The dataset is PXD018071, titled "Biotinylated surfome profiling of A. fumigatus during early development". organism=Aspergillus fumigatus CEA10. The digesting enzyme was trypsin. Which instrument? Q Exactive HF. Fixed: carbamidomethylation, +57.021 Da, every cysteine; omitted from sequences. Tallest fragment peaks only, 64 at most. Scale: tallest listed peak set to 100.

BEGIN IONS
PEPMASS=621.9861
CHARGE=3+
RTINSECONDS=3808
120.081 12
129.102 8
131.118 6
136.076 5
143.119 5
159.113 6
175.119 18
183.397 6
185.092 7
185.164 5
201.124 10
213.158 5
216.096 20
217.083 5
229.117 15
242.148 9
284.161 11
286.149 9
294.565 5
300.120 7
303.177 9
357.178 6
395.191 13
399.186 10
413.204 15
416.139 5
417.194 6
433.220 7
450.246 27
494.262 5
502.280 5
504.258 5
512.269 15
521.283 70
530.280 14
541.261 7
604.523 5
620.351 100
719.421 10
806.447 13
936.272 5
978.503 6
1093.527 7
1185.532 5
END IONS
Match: LDTTVIQDGDSVVAFQR, 0.99
Mods: none
Chemical formula: C80H130N22O29
Theoretical neutral mass: 1862.9374 Da
Explained intensity: 73%
Bond coverage: 11 of 16
Measured neutral mass: 1862.936 Da
Fragment annotation: 120.081 -> imm F; 175.119 -> y1; 185.164 -> internal VI-CO; 201.124 -> a2; 213.158 -> internal VI; 217.083 -> internal DT; 229.117 -> b2; 242.148 -> internal IQ; 286.149 -> y2-NH3; 303.177 -> y2; 357.178 -> internal IQD; 413.204 -> b4-H2O; 416.139 -> internal QDGD; 433.220 -> y3-NH3; 450.246 -> y3; 504.258 -> y4-NH3; 512.269 -> b5-H2O; 521.283 -> y4; 530.280 -> b5; 620.351 -> y5; 719.421 -> y6; 806.447 -> y7; 978.503 -> y9; 1093.527 -> y10